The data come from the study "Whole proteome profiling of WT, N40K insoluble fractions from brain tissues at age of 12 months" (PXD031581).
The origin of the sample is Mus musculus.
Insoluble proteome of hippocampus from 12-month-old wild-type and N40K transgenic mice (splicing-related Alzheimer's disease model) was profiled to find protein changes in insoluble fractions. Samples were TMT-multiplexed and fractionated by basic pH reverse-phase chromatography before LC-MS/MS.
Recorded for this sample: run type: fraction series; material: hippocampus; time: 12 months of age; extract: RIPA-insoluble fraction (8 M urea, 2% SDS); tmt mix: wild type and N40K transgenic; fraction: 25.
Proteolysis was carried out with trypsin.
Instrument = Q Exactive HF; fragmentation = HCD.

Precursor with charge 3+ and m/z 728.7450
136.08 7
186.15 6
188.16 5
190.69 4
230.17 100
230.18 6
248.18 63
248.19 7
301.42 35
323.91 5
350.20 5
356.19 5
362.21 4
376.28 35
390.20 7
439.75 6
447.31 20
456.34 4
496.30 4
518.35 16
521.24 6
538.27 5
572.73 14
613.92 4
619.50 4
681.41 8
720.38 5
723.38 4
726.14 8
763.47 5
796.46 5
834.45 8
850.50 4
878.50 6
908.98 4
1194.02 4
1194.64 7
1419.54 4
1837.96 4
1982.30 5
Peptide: (+229.16)-C(+57.02)MK(+229.16)IPTGQEYAAK(+229.16)
Chance of being right: 99%
PTMs: a TMT 6/10/11-plex tag on the N-terminus, carbamidomethylation on C1, a TMT 6/10/11-plex tag on K3 and a TMT 6/10/11-plex tag on K13; Formula: C88[13C]12H165N20[15N]3O26S2; Theoretical neutral mass: 2183.2051 Da; Precursor mass error: +3.7 ppm; Cleavages seen: 8 of 12; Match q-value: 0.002; Taxon: Mus musculus; Measured neutral mass: 2183.213 Da
What each peak is:
- 376.28: y1
- 447.31: y2
- 518.35: y3
- 681.41: y4
- 390.20: b1
- 521.24: b2
- 878.50: b3
- 439.75: b3(2+)
- 496.30: b4(2+)
- 362.21: a1
- 850.50: a3
- 136.08: Imm-Y
- 230.17: cleaved tag